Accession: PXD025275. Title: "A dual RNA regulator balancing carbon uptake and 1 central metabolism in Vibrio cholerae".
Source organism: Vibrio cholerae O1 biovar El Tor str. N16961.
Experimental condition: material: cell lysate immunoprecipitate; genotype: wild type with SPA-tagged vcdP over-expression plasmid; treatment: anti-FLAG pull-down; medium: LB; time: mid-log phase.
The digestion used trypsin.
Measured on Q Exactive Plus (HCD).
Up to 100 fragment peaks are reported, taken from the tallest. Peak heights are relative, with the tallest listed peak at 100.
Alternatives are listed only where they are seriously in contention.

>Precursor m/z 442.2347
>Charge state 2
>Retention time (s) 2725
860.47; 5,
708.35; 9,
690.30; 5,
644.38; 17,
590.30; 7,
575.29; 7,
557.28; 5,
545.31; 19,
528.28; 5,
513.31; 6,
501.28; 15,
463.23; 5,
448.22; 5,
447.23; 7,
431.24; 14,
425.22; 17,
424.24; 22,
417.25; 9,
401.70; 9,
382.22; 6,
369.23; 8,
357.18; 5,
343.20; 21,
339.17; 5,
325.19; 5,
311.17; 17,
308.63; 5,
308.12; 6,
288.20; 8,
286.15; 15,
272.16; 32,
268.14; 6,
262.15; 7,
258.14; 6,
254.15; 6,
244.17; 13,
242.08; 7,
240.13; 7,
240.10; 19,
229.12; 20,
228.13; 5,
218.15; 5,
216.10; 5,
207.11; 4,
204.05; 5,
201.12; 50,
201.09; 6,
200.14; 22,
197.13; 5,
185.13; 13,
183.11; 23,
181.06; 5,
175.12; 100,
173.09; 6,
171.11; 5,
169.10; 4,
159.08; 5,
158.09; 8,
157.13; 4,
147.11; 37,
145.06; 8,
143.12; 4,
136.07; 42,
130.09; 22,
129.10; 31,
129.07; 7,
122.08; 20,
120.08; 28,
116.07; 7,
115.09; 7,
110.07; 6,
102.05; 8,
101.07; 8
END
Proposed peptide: [Gln->pyro-Glu]-QQVQELR
Confidence: 0.99
Error: -1.2 ppm | Backbone bonds with an ion: 5 of 6 | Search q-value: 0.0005 | Protein match: 3-octaprenyl-4-hydroxybenzoate carboxy-lyase (ubiD, Q9KV48) | Residues: 77-83 | Species: Vibrio cholerae | Residues whose order the peaks leave open: Q1-Q2
Peak annotations: 175.12 is y1, 288.20 is y2, 417.25 is y3, 545.31 is y4, 644.38 is y5, 240.10 is b2, 339.17 is b3, 158.09 is y1-NH3, 528.28 is y4-NH3, 311.17 is a3, 357.18 is internal-VQE, 101.07 is immonium Q, 102.05 is immonium E